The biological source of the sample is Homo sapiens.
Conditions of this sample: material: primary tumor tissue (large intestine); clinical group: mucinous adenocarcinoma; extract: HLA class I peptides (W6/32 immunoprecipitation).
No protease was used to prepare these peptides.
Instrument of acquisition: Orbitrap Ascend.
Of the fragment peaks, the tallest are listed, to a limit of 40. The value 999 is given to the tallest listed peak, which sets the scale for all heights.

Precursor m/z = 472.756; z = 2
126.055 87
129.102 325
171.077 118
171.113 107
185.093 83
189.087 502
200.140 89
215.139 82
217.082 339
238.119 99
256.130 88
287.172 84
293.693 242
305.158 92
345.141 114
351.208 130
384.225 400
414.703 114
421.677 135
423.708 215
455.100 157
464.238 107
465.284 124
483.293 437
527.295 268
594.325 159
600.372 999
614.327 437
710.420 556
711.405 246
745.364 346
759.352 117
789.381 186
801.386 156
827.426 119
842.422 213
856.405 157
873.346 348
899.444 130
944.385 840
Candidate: SEQPSAKVV
Chance of being right: 90%
Modifications: none | Calculated monoisotopic mass: 943.4975 Da | Bonds covered: 3 of 8 | Residues the ladder does not order: S1-E2, P4-V8
What each peak is:
126.055 87 none
129.102 325 none
171.077 118 none
171.113 107 none
185.093 83 none
189.087 502 a2
200.140 89 none
215.139 82 none
217.082 339 b2
238.119 99 int PSA-18
256.130 88 int PSA
287.172 84 int SAK
293.693 242 none
305.158 92 none
345.141 114 b3
351.208 130 none
384.225 400 int PSAK
414.703 114 none
421.677 135 none
423.708 215 none
455.100 157 none
464.238 107 prec-17(2+)
465.284 124 none
483.293 437 int PSAKV
527.295 268 none
594.325 159 none
600.372 999 y6
614.327 437 none
710.420 556 y7-18
711.405 246 y7-17
745.364 346 none
759.352 117 none
789.381 186 none
801.386 156 none
827.426 119 b8
842.422 213 none
856.405 157 none
873.346 348 none
899.444 130 none
944.385 840 none